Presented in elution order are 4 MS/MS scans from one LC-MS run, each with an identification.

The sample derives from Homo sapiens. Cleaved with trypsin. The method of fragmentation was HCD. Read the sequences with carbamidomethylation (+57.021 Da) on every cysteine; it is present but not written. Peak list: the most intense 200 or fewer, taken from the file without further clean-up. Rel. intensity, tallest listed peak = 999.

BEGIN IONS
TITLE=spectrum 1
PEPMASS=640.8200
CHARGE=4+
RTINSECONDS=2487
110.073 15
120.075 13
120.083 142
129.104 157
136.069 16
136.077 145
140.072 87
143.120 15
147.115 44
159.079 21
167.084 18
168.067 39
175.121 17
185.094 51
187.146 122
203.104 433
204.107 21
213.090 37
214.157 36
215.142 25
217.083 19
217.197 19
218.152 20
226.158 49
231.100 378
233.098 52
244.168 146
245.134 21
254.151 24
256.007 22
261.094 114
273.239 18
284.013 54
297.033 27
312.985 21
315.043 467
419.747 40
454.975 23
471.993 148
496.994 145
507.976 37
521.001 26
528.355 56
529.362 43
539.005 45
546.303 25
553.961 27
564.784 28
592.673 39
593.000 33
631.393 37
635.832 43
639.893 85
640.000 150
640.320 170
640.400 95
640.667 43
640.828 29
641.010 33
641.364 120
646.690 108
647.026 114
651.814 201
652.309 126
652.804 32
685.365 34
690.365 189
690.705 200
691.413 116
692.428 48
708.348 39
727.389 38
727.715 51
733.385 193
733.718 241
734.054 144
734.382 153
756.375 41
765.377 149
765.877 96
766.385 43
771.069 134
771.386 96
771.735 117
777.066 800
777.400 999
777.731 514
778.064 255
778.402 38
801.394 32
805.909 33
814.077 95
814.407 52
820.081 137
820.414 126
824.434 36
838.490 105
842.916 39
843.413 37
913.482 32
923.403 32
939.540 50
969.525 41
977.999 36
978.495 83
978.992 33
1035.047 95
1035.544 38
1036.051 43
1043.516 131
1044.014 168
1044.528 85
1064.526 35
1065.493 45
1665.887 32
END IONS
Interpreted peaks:
129.10 → y1-H2O
136.08 → immonium Y
147.12 → y1
203.10 → a2
204.11 → a2 isotope
213.09 → b2-H2O
226.16 → y2-H2O
231.10 → b2
244.17 → y2
646.69 → y15³⁺
647.03 → y15³⁺ isotope
690.37 → y16³⁺
690.71 → y16³⁺ isotope
733.39 → y17³⁺
733.72 → y17³⁺ isotope
734.05 → y17³⁺ 2nd isotope
734.38 → y17³⁺ 3rd isotope
777.07 → y18³⁺
777.40 → y18³⁺ isotope
777.73 → y18³⁺ 2nd isotope
778.06 → y18³⁺ 3rd isotope
820.08 → y19³⁺
820.41 → y19³⁺ isotope
969.53 → y15²⁺
1035.05 → y16²⁺
1035.54 → y16²⁺ isotope
1036.05 → y16²⁺ 2nd isotope
Peptide: TEMEMYAIYQQRRMEKINPK at M+1
Confidence: 85%
Modifications: none | Chemical formula: C110H179N31O33S3 | Calculated monoisotopic mass: 2558.2444 Da | Bond coverage: 7 of 19 | Organism: Homo sapiens

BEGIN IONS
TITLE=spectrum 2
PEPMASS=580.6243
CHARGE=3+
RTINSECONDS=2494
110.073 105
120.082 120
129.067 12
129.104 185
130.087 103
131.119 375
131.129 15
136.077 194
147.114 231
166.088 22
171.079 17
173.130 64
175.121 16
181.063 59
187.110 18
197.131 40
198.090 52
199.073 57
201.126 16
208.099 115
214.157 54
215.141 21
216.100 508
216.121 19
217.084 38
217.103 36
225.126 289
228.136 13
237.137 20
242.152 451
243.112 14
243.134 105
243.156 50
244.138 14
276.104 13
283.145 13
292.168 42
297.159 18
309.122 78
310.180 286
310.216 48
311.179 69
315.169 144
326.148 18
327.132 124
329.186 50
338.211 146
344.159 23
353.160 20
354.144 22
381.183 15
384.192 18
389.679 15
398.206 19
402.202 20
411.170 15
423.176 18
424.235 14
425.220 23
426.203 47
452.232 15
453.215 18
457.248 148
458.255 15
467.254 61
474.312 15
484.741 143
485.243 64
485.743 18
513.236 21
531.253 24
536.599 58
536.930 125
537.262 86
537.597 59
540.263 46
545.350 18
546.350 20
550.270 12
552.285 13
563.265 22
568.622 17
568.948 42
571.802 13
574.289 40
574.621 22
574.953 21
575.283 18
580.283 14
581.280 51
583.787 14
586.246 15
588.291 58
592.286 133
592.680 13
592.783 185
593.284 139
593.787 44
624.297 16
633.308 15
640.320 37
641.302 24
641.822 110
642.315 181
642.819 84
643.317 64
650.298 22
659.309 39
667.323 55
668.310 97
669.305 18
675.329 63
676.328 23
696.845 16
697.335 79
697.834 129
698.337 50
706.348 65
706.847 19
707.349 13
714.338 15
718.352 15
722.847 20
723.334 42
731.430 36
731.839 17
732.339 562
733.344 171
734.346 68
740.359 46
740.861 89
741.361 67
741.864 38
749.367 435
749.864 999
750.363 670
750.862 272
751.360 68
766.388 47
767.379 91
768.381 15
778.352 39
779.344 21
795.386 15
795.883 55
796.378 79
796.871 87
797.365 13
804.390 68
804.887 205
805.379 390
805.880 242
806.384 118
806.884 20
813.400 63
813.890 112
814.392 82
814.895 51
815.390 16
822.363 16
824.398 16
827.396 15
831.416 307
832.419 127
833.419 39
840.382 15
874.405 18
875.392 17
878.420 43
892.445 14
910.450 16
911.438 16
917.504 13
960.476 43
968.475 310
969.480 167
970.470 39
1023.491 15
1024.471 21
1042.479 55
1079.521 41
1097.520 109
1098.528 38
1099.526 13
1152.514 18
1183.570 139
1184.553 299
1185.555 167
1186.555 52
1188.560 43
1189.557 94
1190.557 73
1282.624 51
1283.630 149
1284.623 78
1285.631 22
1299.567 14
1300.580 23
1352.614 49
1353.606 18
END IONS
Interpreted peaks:
110.07 → immonium H
120.08 → immonium F
129.10 → y1-H2O
130.09 → y1-NH3
136.08 → immonium Y
147.11 → y1
187.11 → int(VS)
198.09 → int(QS-H2O)
199.07 → int(SQ(deam)-H2O)
214.16 → a2
216.10 → int(QS)
217.08 → int(SQ(deam))
217.10 → int(QS) isotope
225.13 → b2-NH3
228.14 → int(QV)
237.14 → int(HV)
242.15 → b2
243.16 → b2 isotope
276.10 → int(GSM)
292.17 → y2-H2O
297.16 → int(SQV-H2O)
310.18 → y2
315.17 → int(SQV)
326.15 → int(QSQ-H2O)
329.19 → b3
344.16 → int(QSQ)
354.14 → int(SQ(deam)H)
402.20 → int(SQVS)
423.18 → int(GSMF)
453.22 → int(VSQ(deam)H)
457.25 → b4
458.26 → b4 isotope
484.74 → y8²⁺
485.24 → y8²⁺ isotope
485.74 → y8²⁺ 2nd isotope
540.26 → y9-H2O²⁺
588.29 → y4
592.78 → y10²⁺
593.28 → y10²⁺ isotope
593.79 → y10²⁺ 2nd isotope
633.31 → b12-H2O²⁺
642.32 → b12²⁺
642.82 → b12²⁺ isotope
643.32 → b12²⁺ 2nd isotope
675.33 → y5
676.33 → y5 isotope
697.34 → y12-H2O²⁺
697.83 → y12-NH3²⁺
698.34 → y12-NH3²⁺ isotope
706.35 → y12²⁺
706.85 → y12²⁺ isotope
707.35 → y12²⁺ 2nd isotope
714.34 → y6-H2O
732.34 → y6
733.34 → y6 isotope
734.35 → y6 2nd isotope
740.86 → y13-H2O²⁺
741.36 → y13-H2O²⁺ isotope
741.86 → y13-H2O²⁺ 2nd isotope
749.86 → y13²⁺
750.36 → y13²⁺ isotope
750.86 → y13²⁺ 2nd isotope
751.36 → y13²⁺ 3rd isotope
804.89 → y14-H2O²⁺
805.38 → y14-NH3²⁺
805.88 → y14-NH3²⁺ isotope
806.38 → y14-NH3²⁺ 2nd isotope
806.88 → y14-NH3²⁺ 3rd isotope
813.40 → y7-H2O
813.89 → y14²⁺
814.39 → y14²⁺ isotope
814.90 → y14²⁺ 2nd isotope
815.39 → y14²⁺ 3rd isotope
831.42 → y7
832.42 → y7 isotope
833.42 → y7 2nd isotope
968.48 → y8
969.48 → y8 isotope
1097.52 → y9
1098.53 → y9 isotope
1099.53 → y9 2nd isotope
1184.55 → y10
1185.56 → y10 isotope
1186.56 → y10 2nd isotope
1283.63 → b12
1284.62 → b12 isotope
1285.63 → b12 2nd isotope
Peptide: IQSQVSQ(deam)HVGSMFYK
Confidence: 95%
Also possible: IQSQ(deam)VSQHVGSMFYK (5%)
These differ only in where the modification sits.
Modifications: deamidation on Q7 | Chemical formula: C77H118N20O24S | Calculated monoisotopic mass: 1738.8349 Da | Precursor mass error: +9.3 ppm | Bond coverage: 14 of 14 | Organism: Homo sapiens

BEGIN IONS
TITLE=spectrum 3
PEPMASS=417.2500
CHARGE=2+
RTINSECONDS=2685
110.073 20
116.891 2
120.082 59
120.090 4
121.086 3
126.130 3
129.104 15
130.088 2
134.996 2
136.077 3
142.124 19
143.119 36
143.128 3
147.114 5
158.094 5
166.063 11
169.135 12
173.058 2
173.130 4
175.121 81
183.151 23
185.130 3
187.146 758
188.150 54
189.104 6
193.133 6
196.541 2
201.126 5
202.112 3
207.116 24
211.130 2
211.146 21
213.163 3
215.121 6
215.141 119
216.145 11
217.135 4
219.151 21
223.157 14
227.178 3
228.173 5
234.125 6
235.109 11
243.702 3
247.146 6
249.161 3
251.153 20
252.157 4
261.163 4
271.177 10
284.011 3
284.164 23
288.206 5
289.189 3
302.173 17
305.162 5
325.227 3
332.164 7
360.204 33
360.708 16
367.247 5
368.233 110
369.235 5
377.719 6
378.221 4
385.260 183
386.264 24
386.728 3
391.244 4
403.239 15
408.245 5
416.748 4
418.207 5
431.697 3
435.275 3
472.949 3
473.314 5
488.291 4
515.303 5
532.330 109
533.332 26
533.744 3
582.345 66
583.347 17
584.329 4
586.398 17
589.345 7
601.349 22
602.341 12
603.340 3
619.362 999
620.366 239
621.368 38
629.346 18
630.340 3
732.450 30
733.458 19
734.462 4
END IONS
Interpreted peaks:
120.08 → immonium F
121.09 → immonium F isotope
158.09 → y1-NH3
173.13 → int(LS-CO)
175.12 → y1
183.15 → int(PI-CO)
187.15 → a2
188.15 → a2 isotope
201.13 → int(LS)
207.12 → int(SF-CO)
211.15 → int(PI)
215.14 → b2
216.15 → b2 isotope
235.11 → int(SF)
271.18 → y2-NH3
284.16 → b3-H2O
288.21 → y2
302.17 → b3
332.16 → int(SFP)
367.25 → y3-H2O
368.23 → y3-NH3
369.24 → y3-NH3 isotope
385.26 → y3
386.26 → y3 isotope
408.25 → precursor-H2O²⁺
515.30 → y4-NH3
532.33 → y4
533.33 → y4 isotope
601.35 → y5-H2O
602.34 → y5-NH3
603.34 → y5-NH3 isotope
619.36 → y5
620.37 → y5 isotope
621.37 → y5 2nd isotope
732.45 → y6
733.46 → y6 isotope
734.46 → y6 2nd isotope
Peptide: TLSFPIR
Confidence: 99%
Modifications: none | Chemical formula: C39H64N10O10 | Calculated monoisotopic mass: 832.4807 Da | Precursor mass error: +5.7 ppm | Bond coverage: 6 of 6 | Organism: Homo sapiens

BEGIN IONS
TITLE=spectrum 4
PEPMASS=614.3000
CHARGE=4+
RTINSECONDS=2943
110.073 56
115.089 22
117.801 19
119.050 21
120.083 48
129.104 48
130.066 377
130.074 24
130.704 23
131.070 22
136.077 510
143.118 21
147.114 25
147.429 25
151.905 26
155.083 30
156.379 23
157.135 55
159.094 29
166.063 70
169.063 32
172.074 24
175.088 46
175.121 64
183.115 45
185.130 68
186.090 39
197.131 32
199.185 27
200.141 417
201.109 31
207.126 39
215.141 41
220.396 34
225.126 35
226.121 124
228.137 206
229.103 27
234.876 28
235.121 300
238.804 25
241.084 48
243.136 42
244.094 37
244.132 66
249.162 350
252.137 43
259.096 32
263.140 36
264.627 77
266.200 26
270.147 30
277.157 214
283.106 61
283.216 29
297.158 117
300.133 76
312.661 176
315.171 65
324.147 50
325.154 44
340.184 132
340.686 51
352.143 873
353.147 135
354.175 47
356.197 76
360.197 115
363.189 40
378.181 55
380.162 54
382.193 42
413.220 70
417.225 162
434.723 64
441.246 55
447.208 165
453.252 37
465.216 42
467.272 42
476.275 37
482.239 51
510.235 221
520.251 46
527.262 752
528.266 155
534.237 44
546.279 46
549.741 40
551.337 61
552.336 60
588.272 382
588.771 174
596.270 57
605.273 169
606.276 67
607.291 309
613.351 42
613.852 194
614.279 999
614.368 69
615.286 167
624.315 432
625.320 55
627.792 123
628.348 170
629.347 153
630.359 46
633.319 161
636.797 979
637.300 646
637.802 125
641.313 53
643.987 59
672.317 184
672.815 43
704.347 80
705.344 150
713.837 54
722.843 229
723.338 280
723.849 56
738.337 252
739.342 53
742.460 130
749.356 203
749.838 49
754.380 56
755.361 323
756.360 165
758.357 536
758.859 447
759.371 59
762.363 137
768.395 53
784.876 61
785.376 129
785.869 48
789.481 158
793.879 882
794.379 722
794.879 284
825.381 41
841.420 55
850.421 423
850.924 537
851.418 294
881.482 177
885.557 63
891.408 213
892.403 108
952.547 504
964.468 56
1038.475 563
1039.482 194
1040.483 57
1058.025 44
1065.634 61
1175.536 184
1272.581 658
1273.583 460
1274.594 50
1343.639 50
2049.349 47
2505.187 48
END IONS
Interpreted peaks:
110.07 → immonium H
120.08 → immonium F
157.14 → int(LA-CO)
159.09 → immonium W
172.07 → int(GN)
175.12 → y1
185.13 → int(LA)
186.09 → int(QG)
200.14 → a2
201.11 → int(PM-CO)
207.13 → int(PH-CO)
226.12 → int(AAT-H2O)
228.14 → b2
229.10 → int(PM)
235.12 → int(PH)
241.08 → int(EE-H2O)
244.13 → int(AAT)
252.14 → int(TAP-H2O)
259.10 → int(EE)
270.15 → int(TAP)
300.13 → int(QGN)
315.17 → int(AATA)
356.20 → b3
360.20 → y3
382.19 → int(PHF)
413.22 → b4
510.24 → b5-NH3
527.26 → b5
528.27 → b5 isotope
546.28 → y4
588.27 → y9²⁺
588.77 → y9²⁺ isotope
607.29 → b6-NH3
624.32 → b6
625.32 → b6 isotope
627.79 → y10-H2O²⁺
633.32 → y5
636.80 → y10²⁺
637.30 → y10²⁺ isotope
637.80 → y10²⁺ 2nd isotope
672.32 → y11²⁺
672.82 → y11²⁺ isotope
713.84 → y12-H2O²⁺
722.84 → y12²⁺
723.34 → y12²⁺ isotope
738.34 → b7-NH3
739.34 → b7-NH3 isotope
749.36 → y13-H2O²⁺
749.84 → y13-NH3²⁺
755.36 → b7
756.36 → b7 isotope
758.36 → y13²⁺
758.86 → y13²⁺ isotope
762.36 → y6
784.88 → y14-H2O²⁺
785.38 → y14-NH3²⁺
793.88 → y14²⁺
794.38 → y14²⁺ isotope
794.88 → y14²⁺ 2nd isotope
841.42 → y15-H2O²⁺
850.42 → y15²⁺
850.92 → y15²⁺ isotope
891.41 → y7
964.47 → y17²⁺
1038.48 → y8
1039.48 → y8 isotope
1040.48 → y8 2nd isotope
1175.54 → y9
1272.58 → y10
1273.58 → y10 isotope
1274.59 → y10 2nd isotope
1343.64 → y11
Peptide: NLQGNPMLAATAPHFEESWGQR
Confidence: 99%
Modifications: none | Chemical formula: C107H160N32O33S | Calculated monoisotopic mass: 2453.1546 Da | Precursor mass error: +6.6 ppm | Bond coverage: 19 of 21 | Organism: Homo sapiens